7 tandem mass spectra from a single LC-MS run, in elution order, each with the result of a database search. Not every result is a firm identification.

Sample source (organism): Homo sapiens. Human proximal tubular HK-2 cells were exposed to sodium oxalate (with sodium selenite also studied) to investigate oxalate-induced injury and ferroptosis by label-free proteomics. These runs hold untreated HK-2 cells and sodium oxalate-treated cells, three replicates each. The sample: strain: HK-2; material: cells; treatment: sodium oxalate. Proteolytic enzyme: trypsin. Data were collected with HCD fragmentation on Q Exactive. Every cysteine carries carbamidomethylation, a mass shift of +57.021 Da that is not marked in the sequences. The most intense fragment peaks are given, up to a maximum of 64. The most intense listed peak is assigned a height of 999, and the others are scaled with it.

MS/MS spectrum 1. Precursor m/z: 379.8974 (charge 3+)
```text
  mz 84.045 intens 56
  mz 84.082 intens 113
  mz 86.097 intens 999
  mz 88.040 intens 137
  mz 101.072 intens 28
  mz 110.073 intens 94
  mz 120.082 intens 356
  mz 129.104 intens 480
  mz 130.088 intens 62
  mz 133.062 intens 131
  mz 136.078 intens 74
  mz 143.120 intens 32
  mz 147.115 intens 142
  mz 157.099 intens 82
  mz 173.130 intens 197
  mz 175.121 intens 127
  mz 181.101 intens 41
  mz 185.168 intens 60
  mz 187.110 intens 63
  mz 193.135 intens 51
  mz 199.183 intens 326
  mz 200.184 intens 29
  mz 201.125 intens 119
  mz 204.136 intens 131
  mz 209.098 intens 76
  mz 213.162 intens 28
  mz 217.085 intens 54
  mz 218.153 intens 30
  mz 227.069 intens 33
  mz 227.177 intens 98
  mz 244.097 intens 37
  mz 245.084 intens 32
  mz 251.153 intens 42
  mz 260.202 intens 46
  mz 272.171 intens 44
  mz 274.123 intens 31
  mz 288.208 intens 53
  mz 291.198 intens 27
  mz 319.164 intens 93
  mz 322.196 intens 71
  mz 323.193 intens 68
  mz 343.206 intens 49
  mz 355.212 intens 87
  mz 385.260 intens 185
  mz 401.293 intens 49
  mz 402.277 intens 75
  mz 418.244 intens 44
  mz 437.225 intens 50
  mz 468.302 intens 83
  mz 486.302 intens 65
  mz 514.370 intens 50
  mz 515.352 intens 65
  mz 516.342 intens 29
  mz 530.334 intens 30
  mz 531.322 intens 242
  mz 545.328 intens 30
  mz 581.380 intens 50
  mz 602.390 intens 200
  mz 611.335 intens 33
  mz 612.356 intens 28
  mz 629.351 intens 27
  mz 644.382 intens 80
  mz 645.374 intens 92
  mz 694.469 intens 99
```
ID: DQTVLILHAK (confidence 95%)
Modified residues: none; Share of listed intensity explained: 41%; Backbone bonds with an ion: 7 of 9; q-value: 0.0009; Observed mass: 1136.670 Da; Termini: one end was not made by the enzyme
Explained peaks:
```text
  mz 84.045 intens 56 = imm. Q-NH3
  mz 84.082 intens 113 = imm. K-NH3
  mz 86.097 intens 999 = imm. L/I
  mz 88.040 intens 137 = a1
  mz 101.072 intens 28 = imm. Q
  mz 110.073 intens 94 = imm. H
  mz 120.082 intens 356 = n/a
  mz 129.104 intens 480 = y1-H2O
  mz 130.088 intens 62 = y1-NH3
  mz 133.062 intens 131 = n/a
  mz 136.078 intens 74 = n/a
  mz 143.120 intens 32 = n/a
  mz 147.115 intens 142 = y1
  mz 157.099 intens 82 = n/a
  mz 173.130 intens 197 = n/a
  mz 175.121 intens 127 = n/a
  mz 181.101 intens 41 = n/a
  mz 185.168 intens 60 = n/a
  mz 187.110 intens 63 = n/a
  mz 193.135 intens 51 = n/a
  mz 199.183 intens 326 = n/a
  mz 200.184 intens 29 = n/a
  mz 201.125 intens 119 = y2-NH3
  mz 204.136 intens 131 = n/a
  mz 209.098 intens 76 = n/a
  mz 213.162 intens 28 = n/a
  mz 217.085 intens 54 = n/a
  mz 218.153 intens 30 = y2
  mz 227.069 intens 33 = b2-NH3
  mz 227.177 intens 98 = n/a
  mz 244.097 intens 37 = b2
  mz 245.084 intens 32 = n/a
  mz 251.153 intens 42 = n/a
  mz 260.202 intens 46 = n/a
  mz 272.171 intens 44 = n/a
  mz 274.123 intens 31 = n/a
  mz 288.208 intens 53 = n/a
  mz 291.198 intens 27 = y5²⁺
  mz 319.164 intens 93 = n/a
  mz 322.196 intens 71 = n/a
  mz 323.193 intens 68 = n/a
  mz 343.206 intens 49 = n/a
  mz 355.212 intens 87 = y3
  mz 385.260 intens 185 = n/a
  mz 401.293 intens 49 = n/a
  mz 402.277 intens 75 = n/a
  mz 418.244 intens 44 = n/a
  mz 437.225 intens 50 = n/a
  mz 468.302 intens 83 = y4
  mz 486.302 intens 65 = n/a
  mz 514.370 intens 50 = n/a
  mz 515.352 intens 65 = n/a
  mz 516.342 intens 29 = n/a
  mz 530.334 intens 30 = n/a
  mz 531.322 intens 242 = n/a
  mz 545.328 intens 30 = n/a
  mz 581.380 intens 50 = y5
  mz 602.390 intens 200 = n/a
  mz 611.335 intens 33 = n/a
  mz 612.356 intens 28 = n/a
  mz 629.351 intens 27 = n/a
  mz 644.382 intens 80 = n/a
  mz 645.374 intens 92 = n/a
  mz 694.469 intens 99 = y6
```

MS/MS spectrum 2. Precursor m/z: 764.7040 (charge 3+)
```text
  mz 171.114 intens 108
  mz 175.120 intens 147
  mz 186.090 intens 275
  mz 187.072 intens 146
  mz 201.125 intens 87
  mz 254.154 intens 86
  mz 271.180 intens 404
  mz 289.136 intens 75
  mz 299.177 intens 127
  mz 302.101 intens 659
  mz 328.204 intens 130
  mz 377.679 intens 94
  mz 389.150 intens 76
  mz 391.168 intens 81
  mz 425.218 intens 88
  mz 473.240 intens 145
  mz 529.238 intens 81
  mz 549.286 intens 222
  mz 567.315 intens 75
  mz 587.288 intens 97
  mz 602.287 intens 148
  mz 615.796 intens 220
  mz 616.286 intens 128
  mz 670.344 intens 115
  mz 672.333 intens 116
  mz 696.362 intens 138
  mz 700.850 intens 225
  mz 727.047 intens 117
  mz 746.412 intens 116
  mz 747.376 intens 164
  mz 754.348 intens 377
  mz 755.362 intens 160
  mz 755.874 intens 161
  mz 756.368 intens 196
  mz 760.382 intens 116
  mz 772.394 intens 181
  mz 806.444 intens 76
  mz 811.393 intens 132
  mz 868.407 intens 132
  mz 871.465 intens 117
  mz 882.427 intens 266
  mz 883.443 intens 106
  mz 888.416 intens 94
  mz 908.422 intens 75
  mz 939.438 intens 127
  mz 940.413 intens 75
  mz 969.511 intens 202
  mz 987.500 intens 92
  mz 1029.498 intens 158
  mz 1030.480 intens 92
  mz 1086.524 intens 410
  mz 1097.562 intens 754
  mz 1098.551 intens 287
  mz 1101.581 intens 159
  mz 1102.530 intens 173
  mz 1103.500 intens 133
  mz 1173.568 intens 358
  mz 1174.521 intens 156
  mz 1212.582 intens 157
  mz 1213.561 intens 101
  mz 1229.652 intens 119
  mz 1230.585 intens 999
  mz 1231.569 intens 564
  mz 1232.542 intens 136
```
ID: DLCKPGFTGLTYANPQGCHR (confidence 80%)
Observed mass: 2291.090 Da
Explained peaks:
```text
  mz 171.114 intens 108 = n/a
  mz 175.120 intens 147 = y1
  mz 186.090 intens 275 = n/a
  mz 187.072 intens 146 = n/a
  mz 201.125 intens 87 = a2
  mz 254.154 intens 86 = n/a
  mz 271.180 intens 404 = n/a
  mz 289.136 intens 75 = n/a
  mz 299.177 intens 127 = n/a
  mz 302.101 intens 659 = n/a
  mz 328.204 intens 130 = n/a
  mz 377.679 intens 94 = y6²⁺
  mz 389.150 intens 76 = b3
  mz 391.168 intens 81 = n/a
  mz 425.218 intens 88 = n/a
  mz 473.240 intens 145 = n/a
  mz 529.238 intens 81 = y4
  mz 549.286 intens 222 = n/a
  mz 567.315 intens 75 = n/a
  mz 587.288 intens 97 = b11-NH3²⁺
  mz 602.287 intens 148 = y10²⁺
  mz 615.796 intens 220 = n/a
  mz 616.286 intens 128 = n/a
  mz 670.344 intens 115 = n/a
  mz 672.333 intens 116 = n/a
  mz 696.362 intens 138 = n/a
  mz 700.850 intens 225 = n/a
  mz 727.047 intens 117 = n/a
  mz 746.412 intens 116 = n/a
  mz 747.376 intens 164 = n/a
  mz 754.348 intens 377 = y6
  mz 755.362 intens 160 = n/a
  mz 755.874 intens 161 = n/a
  mz 756.368 intens 196 = n/a
  mz 760.382 intens 116 = n/a
  mz 772.394 intens 181 = n/a
  mz 806.444 intens 76 = n/a
  mz 811.393 intens 132 = y14²⁺
  mz 868.407 intens 132 = y7
  mz 871.465 intens 117 = n/a
  mz 882.427 intens 266 = b16²⁺
  mz 883.443 intens 106 = n/a
  mz 888.416 intens 94 = y16²⁺
  mz 908.422 intens 75 = n/a
  mz 939.438 intens 127 = y8
  mz 940.413 intens 75 = n/a
  mz 969.511 intens 202 = n/a
  mz 987.500 intens 92 = n/a
  mz 1029.498 intens 158 = n/a
  mz 1030.480 intens 92 = n/a
  mz 1086.524 intens 410 = n/a
  mz 1097.562 intens 754 = n/a
  mz 1098.551 intens 287 = n/a
  mz 1101.581 intens 159 = n/a
  mz 1102.530 intens 173 = n/a
  mz 1103.500 intens 133 = n/a
  mz 1173.568 intens 358 = b11-NH3
  mz 1174.521 intens 156 = n/a
  mz 1212.582 intens 157 = n/a
  mz 1213.561 intens 101 = n/a
  mz 1229.652 intens 119 = n/a
  mz 1230.585 intens 999 = n/a
  mz 1231.569 intens 564 = n/a
  mz 1232.542 intens 136 = n/a
```

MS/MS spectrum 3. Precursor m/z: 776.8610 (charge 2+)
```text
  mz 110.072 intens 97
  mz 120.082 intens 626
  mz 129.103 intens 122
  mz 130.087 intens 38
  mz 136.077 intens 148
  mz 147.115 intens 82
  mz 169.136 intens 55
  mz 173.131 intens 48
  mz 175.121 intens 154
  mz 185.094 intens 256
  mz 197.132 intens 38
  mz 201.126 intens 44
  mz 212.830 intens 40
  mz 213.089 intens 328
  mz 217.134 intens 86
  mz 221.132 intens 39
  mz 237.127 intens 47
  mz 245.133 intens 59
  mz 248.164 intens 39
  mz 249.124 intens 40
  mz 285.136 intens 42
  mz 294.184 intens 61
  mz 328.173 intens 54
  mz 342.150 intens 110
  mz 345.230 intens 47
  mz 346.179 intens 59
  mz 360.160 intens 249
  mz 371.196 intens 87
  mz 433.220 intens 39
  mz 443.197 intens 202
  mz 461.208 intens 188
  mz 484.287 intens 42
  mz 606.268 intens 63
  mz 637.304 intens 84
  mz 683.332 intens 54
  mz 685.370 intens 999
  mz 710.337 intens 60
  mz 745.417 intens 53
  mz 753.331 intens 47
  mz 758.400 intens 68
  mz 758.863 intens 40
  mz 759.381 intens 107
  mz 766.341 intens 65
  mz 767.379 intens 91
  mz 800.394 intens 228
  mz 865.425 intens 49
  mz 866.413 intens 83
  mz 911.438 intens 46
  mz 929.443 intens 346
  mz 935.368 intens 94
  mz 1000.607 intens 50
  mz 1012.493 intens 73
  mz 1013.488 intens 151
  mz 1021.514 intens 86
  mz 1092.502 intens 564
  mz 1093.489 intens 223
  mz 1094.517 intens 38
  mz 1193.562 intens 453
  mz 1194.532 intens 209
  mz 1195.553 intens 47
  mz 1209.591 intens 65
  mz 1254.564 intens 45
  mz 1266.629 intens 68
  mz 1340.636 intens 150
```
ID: DPFTYEDPNEAVR (confidence 99%)
Modified residues: none; Share of listed intensity explained: 66%; Backbone bonds with an ion: 8 of 12; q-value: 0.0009; Observed mass: 1551.707 Da; Termini: one end was not made by the enzyme
Explained peaks:
```text
  mz 110.072 intens 97 = n/a
  mz 120.082 intens 626 = imm. F
  mz 129.103 intens 122 = n/a
  mz 130.087 intens 38 = n/a
  mz 136.077 intens 148 = imm. Y
  mz 147.115 intens 82 = n/a
  mz 169.136 intens 55 = n/a
  mz 173.131 intens 48 = n/a
  mz 175.121 intens 154 = y1
  mz 185.094 intens 256 = a2
  mz 197.132 intens 38 = n/a
  mz 201.126 intens 44 = n/a
  mz 212.830 intens 40 = n/a
  mz 213.089 intens 328 = b2
  mz 217.134 intens 86 = internal PF-CO
  mz 221.132 intens 39 = internal FT-CO
  mz 237.127 intens 47 = n/a
  mz 245.133 intens 59 = internal PF
  mz 248.164 intens 39 = n/a
  mz 249.124 intens 40 = internal FT
  mz 285.136 intens 42 = n/a
  mz 294.184 intens 61 = n/a
  mz 328.173 intens 54 = n/a
  mz 342.150 intens 110 = b3-H2O
  mz 345.230 intens 47 = y3
  mz 346.179 intens 59 = internal PFT
  mz 360.160 intens 249 = b3
  mz 371.196 intens 87 = n/a
  mz 433.220 intens 39 = n/a
  mz 443.197 intens 202 = b4-H2O
  mz 461.208 intens 188 = b4
  mz 484.287 intens 42 = n/a
  mz 606.268 intens 63 = b5-H2O
  mz 637.304 intens 84 = n/a
  mz 683.332 intens 54 = n/a
  mz 685.370 intens 999 = y6
  mz 710.337 intens 60 = y12-H2O²⁺
  mz 745.417 intens 53 = n/a
  mz 753.331 intens 47 = n/a
  mz 758.400 intens 68 = n/a
  mz 758.863 intens 40 = n/a
  mz 759.381 intens 107 = n/a
  mz 766.341 intens 65 = n/a
  mz 767.379 intens 91 = n/a
  mz 800.394 intens 228 = y7
  mz 865.425 intens 49 = n/a
  mz 866.413 intens 83 = n/a
  mz 911.438 intens 46 = y8-H2O
  mz 929.443 intens 346 = y8
  mz 935.368 intens 94 = n/a
  mz 1000.607 intens 50 = n/a
  mz 1012.493 intens 73 = n/a
  mz 1013.488 intens 151 = n/a
  mz 1021.514 intens 86 = n/a
  mz 1092.502 intens 564 = y9
  mz 1093.489 intens 223 = n/a
  mz 1094.517 intens 38 = n/a
  mz 1193.562 intens 453 = y10
  mz 1194.532 intens 209 = n/a
  mz 1195.553 intens 47 = n/a
  mz 1209.591 intens 65 = n/a
  mz 1254.564 intens 45 = n/a
  mz 1266.629 intens 68 = n/a
  mz 1340.636 intens 150 = y11
```

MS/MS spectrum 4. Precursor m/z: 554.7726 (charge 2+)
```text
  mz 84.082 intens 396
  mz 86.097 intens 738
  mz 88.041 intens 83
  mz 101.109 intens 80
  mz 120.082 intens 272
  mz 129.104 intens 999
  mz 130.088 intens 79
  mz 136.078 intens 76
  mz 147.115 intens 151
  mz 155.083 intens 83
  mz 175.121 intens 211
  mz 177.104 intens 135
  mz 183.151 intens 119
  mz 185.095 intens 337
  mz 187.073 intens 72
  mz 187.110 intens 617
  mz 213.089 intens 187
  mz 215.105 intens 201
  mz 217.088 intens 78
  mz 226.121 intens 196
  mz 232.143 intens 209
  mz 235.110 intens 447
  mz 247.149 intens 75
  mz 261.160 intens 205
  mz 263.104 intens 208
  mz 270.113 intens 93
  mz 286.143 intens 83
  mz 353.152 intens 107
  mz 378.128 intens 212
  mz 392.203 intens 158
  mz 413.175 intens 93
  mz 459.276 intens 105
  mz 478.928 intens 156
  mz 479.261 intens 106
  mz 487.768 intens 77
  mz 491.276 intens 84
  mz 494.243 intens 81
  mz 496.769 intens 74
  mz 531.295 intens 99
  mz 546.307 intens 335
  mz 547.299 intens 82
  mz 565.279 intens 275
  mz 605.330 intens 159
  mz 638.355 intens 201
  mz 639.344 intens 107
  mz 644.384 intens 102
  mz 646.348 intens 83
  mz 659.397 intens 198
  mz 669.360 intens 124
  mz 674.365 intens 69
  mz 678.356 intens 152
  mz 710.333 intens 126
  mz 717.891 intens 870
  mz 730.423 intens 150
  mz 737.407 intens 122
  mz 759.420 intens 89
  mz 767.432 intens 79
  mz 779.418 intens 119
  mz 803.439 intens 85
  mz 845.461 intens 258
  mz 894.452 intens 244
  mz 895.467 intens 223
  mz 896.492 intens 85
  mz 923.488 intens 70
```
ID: DVDTLAFDGR (confidence 90%)
Modified residues: none; Share of listed intensity explained: 27%; Backbone bonds with an ion: 7 of 9; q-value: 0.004; Observed mass: 1107.531 Da; Termini: one end was not made by the enzyme
Explained peaks:
```text
  mz 84.082 intens 396 = n/a
  mz 86.097 intens 738 = imm. L/I
  mz 88.041 intens 83 = a1
  mz 101.109 intens 80 = n/a
  mz 120.082 intens 272 = imm. F
  mz 129.104 intens 999 = n/a
  mz 130.088 intens 79 = n/a
  mz 136.078 intens 76 = n/a
  mz 147.115 intens 151 = n/a
  mz 155.083 intens 83 = n/a
  mz 175.121 intens 211 = y1
  mz 177.104 intens 135 = n/a
  mz 183.151 intens 119 = n/a
  mz 185.095 intens 337 = n/a
  mz 187.073 intens 72 = n/a
  mz 187.110 intens 617 = a2
  mz 213.089 intens 187 = n/a
  mz 215.105 intens 201 = b2
  mz 217.088 intens 78 = n/a
  mz 226.121 intens 196 = n/a
  mz 232.143 intens 209 = y2
  mz 235.110 intens 447 = n/a
  mz 247.149 intens 75 = n/a
  mz 261.160 intens 205 = n/a
  mz 263.104 intens 208 = n/a
  mz 270.113 intens 93 = n/a
  mz 286.143 intens 83 = n/a
  mz 353.152 intens 107 = n/a
  mz 378.128 intens 212 = n/a
  mz 392.203 intens 158 = n/a
  mz 413.175 intens 93 = b4-H2O
  mz 459.276 intens 105 = n/a
  mz 478.928 intens 156 = n/a
  mz 479.261 intens 106 = n/a
  mz 487.768 intens 77 = n/a
  mz 491.276 intens 84 = n/a
  mz 494.243 intens 81 = y4
  mz 496.769 intens 74 = n/a
  mz 531.295 intens 99 = n/a
  mz 546.307 intens 335 = n/a
  mz 547.299 intens 82 = n/a
  mz 565.279 intens 275 = y5
  mz 605.330 intens 159 = n/a
  mz 638.355 intens 201 = n/a
  mz 639.344 intens 107 = n/a
  mz 644.384 intens 102 = n/a
  mz 646.348 intens 83 = n/a
  mz 659.397 intens 198 = n/a
  mz 669.360 intens 124 = n/a
  mz 674.365 intens 69 = n/a
  mz 678.356 intens 152 = y6
  mz 710.333 intens 126 = n/a
  mz 717.891 intens 870 = n/a
  mz 730.423 intens 150 = n/a
  mz 737.407 intens 122 = n/a
  mz 759.420 intens 89 = n/a
  mz 767.432 intens 79 = n/a
  mz 779.418 intens 119 = y7
  mz 803.439 intens 85 = n/a
  mz 845.461 intens 258 = n/a
  mz 894.452 intens 244 = y8
  mz 895.467 intens 223 = n/a
  mz 896.492 intens 85 = n/a
  mz 923.488 intens 70 = n/a
```

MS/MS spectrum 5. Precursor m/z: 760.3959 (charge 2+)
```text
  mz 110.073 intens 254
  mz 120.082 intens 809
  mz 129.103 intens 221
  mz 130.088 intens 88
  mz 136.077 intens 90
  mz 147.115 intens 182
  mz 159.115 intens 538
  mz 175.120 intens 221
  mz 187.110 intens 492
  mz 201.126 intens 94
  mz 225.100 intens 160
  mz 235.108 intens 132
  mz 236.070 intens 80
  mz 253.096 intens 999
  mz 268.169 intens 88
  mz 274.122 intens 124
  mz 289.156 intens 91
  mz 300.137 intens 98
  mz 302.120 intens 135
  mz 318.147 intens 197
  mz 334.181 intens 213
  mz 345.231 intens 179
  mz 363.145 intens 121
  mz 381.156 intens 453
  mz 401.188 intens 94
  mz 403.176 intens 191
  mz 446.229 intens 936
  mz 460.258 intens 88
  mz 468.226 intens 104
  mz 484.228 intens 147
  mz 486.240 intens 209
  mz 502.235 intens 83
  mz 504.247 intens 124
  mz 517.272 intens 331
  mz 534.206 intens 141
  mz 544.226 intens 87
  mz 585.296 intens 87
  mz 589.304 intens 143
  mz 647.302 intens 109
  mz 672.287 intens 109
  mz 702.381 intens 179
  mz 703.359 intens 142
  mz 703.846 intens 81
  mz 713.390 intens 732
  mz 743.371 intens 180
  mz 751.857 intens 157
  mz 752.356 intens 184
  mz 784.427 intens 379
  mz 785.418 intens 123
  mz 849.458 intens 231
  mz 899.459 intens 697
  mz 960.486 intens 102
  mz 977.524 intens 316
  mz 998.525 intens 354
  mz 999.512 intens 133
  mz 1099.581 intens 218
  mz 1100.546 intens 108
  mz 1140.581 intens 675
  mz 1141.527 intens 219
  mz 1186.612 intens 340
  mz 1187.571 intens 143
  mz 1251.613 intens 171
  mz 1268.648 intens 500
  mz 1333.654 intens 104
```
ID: SVFSTVDAPVAPSDK (confidence 99%)
Modified residues: none; Share of listed intensity explained: 45%; Backbone bonds with an ion: 10 of 14; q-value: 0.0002; Observed mass: 1518.777 Da; Termini: one end was not made by the enzyme
Explained peaks:
```text
  mz 110.073 intens 254 = n/a
  mz 120.082 intens 809 = imm. F
  mz 129.103 intens 221 = y1-H2O
  mz 130.088 intens 88 = y1-NH3
  mz 136.077 intens 90 = n/a
  mz 147.115 intens 182 = y1
  mz 159.115 intens 538 = a2
  mz 175.120 intens 221 = n/a
  mz 187.110 intens 492 = b2
  mz 201.126 intens 94 = internal TV
  mz 225.100 intens 160 = n/a
  mz 235.108 intens 132 = internal FS
  mz 236.070 intens 80 = n/a
  mz 253.096 intens 999 = n/a
  mz 268.169 intens 88 = internal APV
  mz 274.122 intens 124 = n/a
  mz 289.156 intens 91 = n/a
  mz 300.137 intens 98 = n/a
  mz 302.120 intens 135 = n/a
  mz 318.147 intens 197 = n/a
  mz 334.181 intens 213 = b3
  mz 345.231 intens 179 = n/a
  mz 363.145 intens 121 = n/a
  mz 381.156 intens 453 = n/a
  mz 401.188 intens 94 = n/a
  mz 403.176 intens 191 = n/a
  mz 446.229 intens 936 = y4
  mz 460.258 intens 88 = n/a
  mz 468.226 intens 104 = n/a
  mz 484.228 intens 147 = n/a
  mz 486.240 intens 209 = n/a
  mz 502.235 intens 83 = n/a
  mz 504.247 intens 124 = b5-H2O
  mz 517.272 intens 331 = y5
  mz 534.206 intens 141 = n/a
  mz 544.226 intens 87 = n/a
  mz 585.296 intens 87 = y12-NH3²⁺
  mz 589.304 intens 143 = n/a
  mz 647.302 intens 109 = n/a
  mz 672.287 intens 109 = n/a
  mz 702.381 intens 179 = n/a
  mz 703.359 intens 142 = n/a
  mz 703.846 intens 81 = n/a
  mz 713.390 intens 732 = y7
  mz 743.371 intens 180 = n/a
  mz 751.857 intens 157 = n/a
  mz 752.356 intens 184 = n/a
  mz 784.427 intens 379 = y8
  mz 785.418 intens 123 = n/a
  mz 849.458 intens 231 = n/a
  mz 899.459 intens 697 = y9
  mz 960.486 intens 102 = n/a
  mz 977.524 intens 316 = n/a
  mz 998.525 intens 354 = y10
  mz 999.512 intens 133 = n/a
  mz 1099.581 intens 218 = y11
  mz 1100.546 intens 108 = n/a
  mz 1140.581 intens 675 = n/a
  mz 1141.527 intens 219 = n/a
  mz 1186.612 intens 340 = y12
  mz 1187.571 intens 143 = n/a
  mz 1251.613 intens 171 = n/a
  mz 1268.648 intens 500 = n/a
  mz 1333.654 intens 104 = n/a
```

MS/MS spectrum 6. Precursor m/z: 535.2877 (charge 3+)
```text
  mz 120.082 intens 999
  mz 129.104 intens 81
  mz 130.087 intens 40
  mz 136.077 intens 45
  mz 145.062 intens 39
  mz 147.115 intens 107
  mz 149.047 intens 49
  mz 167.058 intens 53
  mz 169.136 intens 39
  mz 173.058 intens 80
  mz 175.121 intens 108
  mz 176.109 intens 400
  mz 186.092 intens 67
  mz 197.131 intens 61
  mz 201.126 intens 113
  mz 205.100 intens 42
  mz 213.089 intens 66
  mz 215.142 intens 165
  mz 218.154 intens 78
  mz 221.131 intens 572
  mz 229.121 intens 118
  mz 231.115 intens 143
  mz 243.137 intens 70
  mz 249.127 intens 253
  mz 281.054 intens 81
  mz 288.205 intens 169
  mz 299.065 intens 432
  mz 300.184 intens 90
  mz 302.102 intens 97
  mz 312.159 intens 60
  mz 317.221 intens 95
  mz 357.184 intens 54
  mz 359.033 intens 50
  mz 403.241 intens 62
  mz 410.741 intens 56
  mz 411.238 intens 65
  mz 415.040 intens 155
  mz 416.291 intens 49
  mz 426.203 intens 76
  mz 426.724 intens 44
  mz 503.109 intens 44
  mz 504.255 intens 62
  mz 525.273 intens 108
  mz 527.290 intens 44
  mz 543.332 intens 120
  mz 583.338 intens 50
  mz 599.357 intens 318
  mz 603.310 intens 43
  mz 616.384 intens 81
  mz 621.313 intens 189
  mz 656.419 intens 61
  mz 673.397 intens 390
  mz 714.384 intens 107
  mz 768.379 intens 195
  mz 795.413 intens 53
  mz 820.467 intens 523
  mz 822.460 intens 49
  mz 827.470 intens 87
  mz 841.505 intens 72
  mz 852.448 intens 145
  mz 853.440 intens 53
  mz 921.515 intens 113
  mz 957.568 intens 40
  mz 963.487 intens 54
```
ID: VPDVNVQGPDWHLK (confidence 85%)
Modified residues: none; Share of listed intensity explained: 10%; Backbone bonds with an ion: 7 of 13; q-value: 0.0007; Observed mass: 1602.841 Da; Termini: one end was not made by the enzyme
Explained peaks:
```text
  mz 120.082 intens 999 = n/a
  mz 129.104 intens 81 = y1-H2O
  mz 130.087 intens 40 = y1-NH3
  mz 136.077 intens 45 = n/a
  mz 145.062 intens 39 = n/a
  mz 147.115 intens 107 = y1
  mz 149.047 intens 49 = n/a
  mz 167.058 intens 53 = n/a
  mz 169.136 intens 39 = a2
  mz 173.058 intens 80 = n/a
  mz 175.121 intens 108 = n/a
  mz 176.109 intens 400 = n/a
  mz 186.092 intens 67 = n/a
  mz 197.131 intens 61 = b2
  mz 201.126 intens 113 = n/a
  mz 205.100 intens 42 = n/a
  mz 213.089 intens 66 = n/a
  mz 215.142 intens 165 = n/a
  mz 218.154 intens 78 = n/a
  mz 221.131 intens 572 = n/a
  mz 229.121 intens 118 = n/a
  mz 231.115 intens 143 = n/a
  mz 243.137 intens 70 = n/a
  mz 249.127 intens 253 = n/a
  mz 281.054 intens 81 = n/a
  mz 288.205 intens 169 = n/a
  mz 299.065 intens 432 = n/a
  mz 300.184 intens 90 = n/a
  mz 302.102 intens 97 = n/a
  mz 312.159 intens 60 = b3
  mz 317.221 intens 95 = n/a
  mz 357.184 intens 54 = n/a
  mz 359.033 intens 50 = n/a
  mz 403.241 intens 62 = n/a
  mz 410.741 intens 56 = n/a
  mz 411.238 intens 65 = n/a
  mz 415.040 intens 155 = n/a
  mz 416.291 intens 49 = n/a
  mz 426.203 intens 76 = n/a
  mz 426.724 intens 44 = y7²⁺
  mz 503.109 intens 44 = n/a
  mz 504.255 intens 62 = n/a
  mz 525.273 intens 108 = b5
  mz 527.290 intens 44 = n/a
  mz 543.332 intens 120 = n/a
  mz 583.338 intens 50 = y4
  mz 599.357 intens 318 = n/a
  mz 603.310 intens 43 = n/a
  mz 616.384 intens 81 = n/a
  mz 621.313 intens 189 = n/a
  mz 656.419 intens 61 = n/a
  mz 673.397 intens 390 = n/a
  mz 714.384 intens 107 = n/a
  mz 768.379 intens 195 = n/a
  mz 795.413 intens 53 = y6
  mz 820.467 intens 523 = n/a
  mz 822.460 intens 49 = n/a
  mz 827.470 intens 87 = n/a
  mz 841.505 intens 72 = n/a
  mz 852.448 intens 145 = y7
  mz 853.440 intens 53 = n/a
  mz 921.515 intens 113 = n/a
  mz 957.568 intens 40 = n/a
  mz 963.487 intens 54 = y8-NH3
```

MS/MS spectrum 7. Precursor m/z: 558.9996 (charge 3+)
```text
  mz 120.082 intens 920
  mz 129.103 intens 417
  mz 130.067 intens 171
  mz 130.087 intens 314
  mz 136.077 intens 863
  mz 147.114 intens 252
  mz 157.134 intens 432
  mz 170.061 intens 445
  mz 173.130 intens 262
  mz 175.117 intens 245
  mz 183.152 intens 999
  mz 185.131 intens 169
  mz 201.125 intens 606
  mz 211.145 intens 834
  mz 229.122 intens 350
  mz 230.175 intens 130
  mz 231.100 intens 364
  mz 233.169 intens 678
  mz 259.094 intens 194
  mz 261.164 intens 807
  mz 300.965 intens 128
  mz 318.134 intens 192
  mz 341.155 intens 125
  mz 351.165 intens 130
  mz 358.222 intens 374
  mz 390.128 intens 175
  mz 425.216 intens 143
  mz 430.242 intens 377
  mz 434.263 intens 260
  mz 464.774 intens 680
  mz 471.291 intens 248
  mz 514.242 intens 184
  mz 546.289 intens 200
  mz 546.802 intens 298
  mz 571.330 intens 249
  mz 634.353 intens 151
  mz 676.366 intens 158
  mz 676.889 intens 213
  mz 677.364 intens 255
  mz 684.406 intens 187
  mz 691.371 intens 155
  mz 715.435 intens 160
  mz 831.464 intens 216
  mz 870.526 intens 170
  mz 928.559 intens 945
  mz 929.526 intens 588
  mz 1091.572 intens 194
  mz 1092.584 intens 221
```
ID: IPLFLYPFLHTVSK (confidence 99%)
Modified residues: none; Share of listed intensity explained: 44%; Backbone bonds with an ion: 10 of 13; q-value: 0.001; Observed mass: 1673.977 Da; Termini: one end was not made by the enzyme
Explained peaks:
```text
  mz 120.082 intens 920 = imm. F
  mz 129.103 intens 417 = y1-H2O
  mz 130.067 intens 171 = n/a
  mz 130.087 intens 314 = y1-NH3
  mz 136.077 intens 863 = imm. Y
  mz 147.114 intens 252 = y1
  mz 157.134 intens 432 = n/a
  mz 170.061 intens 445 = n/a
  mz 173.130 intens 262 = n/a
  mz 175.117 intens 245 = n/a
  mz 183.152 intens 999 = a2
  mz 185.131 intens 169 = n/a
  mz 201.125 intens 606 = n/a
  mz 211.145 intens 834 = b2
  mz 229.122 intens 350 = n/a
  mz 230.175 intens 130 = n/a
  mz 231.100 intens 364 = n/a
  mz 233.169 intens 678 = n/a
  mz 259.094 intens 194 = n/a
  mz 261.164 intens 807 = n/a
  mz 300.965 intens 128 = n/a
  mz 318.134 intens 192 = n/a
  mz 341.155 intens 125 = n/a
  mz 351.165 intens 130 = n/a
  mz 358.222 intens 374 = n/a
  mz 390.128 intens 175 = n/a
  mz 425.216 intens 143 = internal HTVS
  mz 430.242 intens 377 = n/a
  mz 434.263 intens 260 = y4
  mz 464.774 intens 680 = y8²⁺
  mz 471.291 intens 248 = b4
  mz 514.242 intens 184 = n/a
  mz 546.289 intens 200 = y9²⁺
  mz 546.802 intens 298 = n/a
  mz 571.330 intens 249 = y5
  mz 634.353 intens 151 = n/a
  mz 676.366 intens 158 = y11²⁺
  mz 676.889 intens 213 = n/a
  mz 677.364 intens 255 = n/a
  mz 684.406 intens 187 = y6
  mz 691.371 intens 155 = n/a
  mz 715.435 intens 160 = n/a
  mz 831.464 intens 216 = y7
  mz 870.526 intens 170 = n/a
  mz 928.559 intens 945 = n/a
  mz 929.526 intens 588 = n/a
  mz 1091.572 intens 194 = y9
  mz 1092.584 intens 221 = y9 13C
```